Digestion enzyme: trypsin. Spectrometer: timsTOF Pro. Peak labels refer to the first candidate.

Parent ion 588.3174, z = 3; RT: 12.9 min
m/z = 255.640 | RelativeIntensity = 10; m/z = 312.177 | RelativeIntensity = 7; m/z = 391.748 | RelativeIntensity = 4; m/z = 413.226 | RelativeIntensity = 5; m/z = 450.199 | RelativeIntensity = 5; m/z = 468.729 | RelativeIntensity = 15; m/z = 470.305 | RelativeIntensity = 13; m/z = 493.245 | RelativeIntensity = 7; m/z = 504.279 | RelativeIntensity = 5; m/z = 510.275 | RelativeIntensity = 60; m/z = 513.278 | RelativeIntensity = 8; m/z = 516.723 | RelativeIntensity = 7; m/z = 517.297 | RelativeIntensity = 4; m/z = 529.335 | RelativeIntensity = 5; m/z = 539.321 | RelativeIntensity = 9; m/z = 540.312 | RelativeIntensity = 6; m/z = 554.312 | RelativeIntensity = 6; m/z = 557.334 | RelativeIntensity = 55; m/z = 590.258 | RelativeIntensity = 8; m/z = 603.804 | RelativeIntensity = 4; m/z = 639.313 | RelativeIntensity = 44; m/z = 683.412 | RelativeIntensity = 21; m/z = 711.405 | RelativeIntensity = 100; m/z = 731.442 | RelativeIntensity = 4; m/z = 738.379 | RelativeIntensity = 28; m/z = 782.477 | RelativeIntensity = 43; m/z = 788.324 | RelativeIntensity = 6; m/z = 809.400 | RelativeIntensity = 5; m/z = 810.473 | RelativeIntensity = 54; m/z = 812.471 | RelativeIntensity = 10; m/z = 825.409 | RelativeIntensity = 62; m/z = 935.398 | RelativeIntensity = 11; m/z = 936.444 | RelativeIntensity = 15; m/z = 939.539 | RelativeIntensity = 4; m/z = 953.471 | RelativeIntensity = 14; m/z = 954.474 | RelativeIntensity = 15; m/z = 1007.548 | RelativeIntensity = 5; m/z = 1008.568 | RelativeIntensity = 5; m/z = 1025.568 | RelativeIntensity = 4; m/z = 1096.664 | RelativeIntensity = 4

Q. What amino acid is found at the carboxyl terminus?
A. That is arginine (R).

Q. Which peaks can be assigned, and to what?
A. y2 at 312.177, y3 at 413.226, y4 at 510.275, y4²⁺ at 255.640, y5 at 639.313, y6 at 738.379, y7 at 825.409, y8 at 953.471, y11²⁺ at 603.804, b4 at 470.305, b5 at 557.334, b7 at 711.405, b8 at 810.473, b10 at 1025.568, b10²⁺ at 513.278, y4-NH3 at 493.245, y8-NH3 at 936.444, y8-NH3²⁺ at 468.729, b5-H2O at 539.321, b5-NH3 at 540.312, b10-H2O at 1007.548, b10-H2O²⁺ at 504.279, b11-NH3²⁺ at 554.312, a7 at 683.412, a8 at 782.477, y8 iso1 at 954.474

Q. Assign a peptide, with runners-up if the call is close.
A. RVTISPGVQSVEPTHR
Certainty: very high, 99%

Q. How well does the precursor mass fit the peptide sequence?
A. The m/z should be 588.3235 in theory, so the error is -10.3 ppm.